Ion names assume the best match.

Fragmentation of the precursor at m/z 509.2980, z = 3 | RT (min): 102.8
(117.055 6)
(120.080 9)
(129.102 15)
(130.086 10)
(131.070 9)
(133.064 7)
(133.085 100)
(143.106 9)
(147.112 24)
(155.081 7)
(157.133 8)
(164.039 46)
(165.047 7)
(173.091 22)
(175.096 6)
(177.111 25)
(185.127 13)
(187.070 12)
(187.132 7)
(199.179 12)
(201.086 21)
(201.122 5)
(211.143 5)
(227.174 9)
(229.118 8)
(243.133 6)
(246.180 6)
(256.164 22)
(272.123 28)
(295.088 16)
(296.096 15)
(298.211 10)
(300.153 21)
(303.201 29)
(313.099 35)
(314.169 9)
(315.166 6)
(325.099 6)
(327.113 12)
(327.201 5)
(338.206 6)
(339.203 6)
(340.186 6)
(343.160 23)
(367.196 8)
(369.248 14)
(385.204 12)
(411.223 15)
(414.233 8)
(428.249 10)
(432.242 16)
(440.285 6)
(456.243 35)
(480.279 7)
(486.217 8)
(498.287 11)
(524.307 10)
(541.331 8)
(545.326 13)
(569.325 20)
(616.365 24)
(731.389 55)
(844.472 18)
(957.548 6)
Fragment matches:
129.102	y1-H2O
130.086	y1-NH3
147.112	y1
173.091	a2
201.086	b2
246.180	y2
256.164	internal AAL
272.123	b3
298.211	internal ALL
300.153	internal IDA
303.201	y3
314.169	internal ALE
315.166	a4
343.160	b4
369.248	internal AALL
385.204	internal EAAL
414.233	y4-H2O
428.249	a5
432.242	y4
456.243	b5
541.331	a6
545.326	y5
569.325	b6
616.365	y6
731.389	y7
844.472	y8
957.548	y9
Suggested sequence: AEAALLLIDALEGVK (prob. 99%)
Modifications: none
Formula: C69H120N16O22
Mass error: -2.7 ppm
Intensity explained: 50%
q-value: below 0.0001
From protein: sulfate adenylyltransferase (cysNC, A0A0K2G723)
Species: Nitrospira moscoviensis
Observed mass: 1524.872 Da
Order not fixed by the main ion series: A1-E2

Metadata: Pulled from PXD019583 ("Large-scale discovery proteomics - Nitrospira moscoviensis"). The sample was obtained from Nitrospira moscoviensis. Sample conditions: run type: fraction series; strain: M-1; genome: NZ_CP011801.1; material: cells; medium: NOB mineral salts medium with nitrite; setting: membrane bioreactor, steady state; extract: soluble protein fraction, high pH reversed-phase fractionated; fraction: high pH fraction 8. The peptides result from digestion with trypsin. The data come from Q Exactive.